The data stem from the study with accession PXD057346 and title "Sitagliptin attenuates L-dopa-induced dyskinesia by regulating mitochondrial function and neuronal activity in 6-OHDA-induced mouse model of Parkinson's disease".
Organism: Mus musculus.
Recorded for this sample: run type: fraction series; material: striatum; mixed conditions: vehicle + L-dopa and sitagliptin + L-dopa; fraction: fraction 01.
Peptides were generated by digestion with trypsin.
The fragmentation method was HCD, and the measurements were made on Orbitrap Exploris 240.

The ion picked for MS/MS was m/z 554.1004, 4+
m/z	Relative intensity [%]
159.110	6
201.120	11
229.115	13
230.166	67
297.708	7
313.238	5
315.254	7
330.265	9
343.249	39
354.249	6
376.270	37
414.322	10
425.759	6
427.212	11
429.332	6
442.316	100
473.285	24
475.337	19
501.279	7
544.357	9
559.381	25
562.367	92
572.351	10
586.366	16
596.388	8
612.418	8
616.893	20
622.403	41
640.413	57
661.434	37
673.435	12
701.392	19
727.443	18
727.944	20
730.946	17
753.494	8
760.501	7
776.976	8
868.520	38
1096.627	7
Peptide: [TMT6plex]-LVPTLDLDK[TMT6plex]VVSVK[TMT6plex]
Match confidence: confident, 99%
Other possibilities: n/a
Mods: a TMT 6/10/11-plex tag on the N-terminus, a TMT 6/10/11-plex tag on K9 and a TMT 6/10/11-plex tag on K14; Molecular formula: C94[13C]12H184N19[15N]3O27; Calculated monoisotopic mass: 2212.4015 Da; Error: -13.1 ppm; Share of listed intensity explained: 93%; Cleavages seen: 12 of 13; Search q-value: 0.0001; Observed mass: 2212.372 Da
Assignments: 201.120 internal-LD-28, 229.115 internal-LD, 230.166 cleaved tag, 315.254 a1, 343.249 b1, 376.270 y1, 414.322 a2, 427.212 internal-PTLD, 442.316 b2, 473.285 internal-DK[TMT6plex], 475.337 y2, 544.357 y3-18, 559.381 y6^2, 562.367 y3, 572.351 internal-DK[TMT6plex]V, 586.366 internal-LDK[TMT6plex], 612.418 a4, 616.893 y7^2, 622.403 b4-18, 640.413 b4, 661.434 y4, 673.435 y8^2, 701.392 internal-DLDK[TMT6plex], 727.443 b9^2, 727.944 b9^2 13C, 730.946 y9^2, 753.494 b5, 760.501 y5, 776.976 b10^2, 868.520 b6, 1096.627 b8